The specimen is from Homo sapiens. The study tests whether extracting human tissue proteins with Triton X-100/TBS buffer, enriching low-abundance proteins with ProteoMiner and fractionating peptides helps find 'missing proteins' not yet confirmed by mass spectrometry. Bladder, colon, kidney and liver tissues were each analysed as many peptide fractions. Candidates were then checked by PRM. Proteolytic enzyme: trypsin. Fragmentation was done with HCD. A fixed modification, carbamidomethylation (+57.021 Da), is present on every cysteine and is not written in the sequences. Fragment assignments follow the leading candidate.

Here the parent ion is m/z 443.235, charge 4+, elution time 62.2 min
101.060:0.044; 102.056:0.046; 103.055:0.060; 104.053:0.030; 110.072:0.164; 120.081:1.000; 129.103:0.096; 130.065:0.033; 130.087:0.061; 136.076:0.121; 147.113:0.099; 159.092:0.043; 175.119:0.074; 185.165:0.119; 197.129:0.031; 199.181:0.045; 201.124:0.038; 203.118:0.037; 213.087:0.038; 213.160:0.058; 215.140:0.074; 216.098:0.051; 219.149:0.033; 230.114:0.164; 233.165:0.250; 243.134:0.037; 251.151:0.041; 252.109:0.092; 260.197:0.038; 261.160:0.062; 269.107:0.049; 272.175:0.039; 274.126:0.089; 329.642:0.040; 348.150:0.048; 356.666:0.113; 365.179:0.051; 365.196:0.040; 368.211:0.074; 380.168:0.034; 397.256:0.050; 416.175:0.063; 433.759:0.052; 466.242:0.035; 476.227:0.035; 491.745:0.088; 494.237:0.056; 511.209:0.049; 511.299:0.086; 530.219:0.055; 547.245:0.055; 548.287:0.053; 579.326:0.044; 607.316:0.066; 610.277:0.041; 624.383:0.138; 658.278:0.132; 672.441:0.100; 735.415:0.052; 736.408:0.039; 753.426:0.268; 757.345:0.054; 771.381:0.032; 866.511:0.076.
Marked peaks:
ion	m/z
immonium E	102.056
immonium M	104.053
immonium H	110.072
immonium F	120.081
y1-18	129.103
y1-17	130.087
y1	147.113
internal-IE-28	215.140
internal-FI-28	233.165
internal-IE	243.134
internal-HI	251.151
internal-HN	252.109
y2	260.197
internal-FI	261.160
internal-MH	269.107
b5(2+)	329.642
internal-LNH	365.196
y6-18(2+)	368.211
internal-HNQ	380.168
y3	397.256
b3	416.175
y7(2+)	433.759
internal-ELNH	494.237
internal-MHNQ	511.209
y4	511.299
b4	530.219
y5	624.383
b5	658.278
y6-18	735.415
y6	753.426
b6	757.345
y7	866.511
Peptide call: FMHNQVFIELNHIK
Confidence in the match: 99%
Lower-ranked matches: none found
Bond coverage: 11 of 13
Protein's organism: Homo sapiens
Neutral mass: 1768.911 Da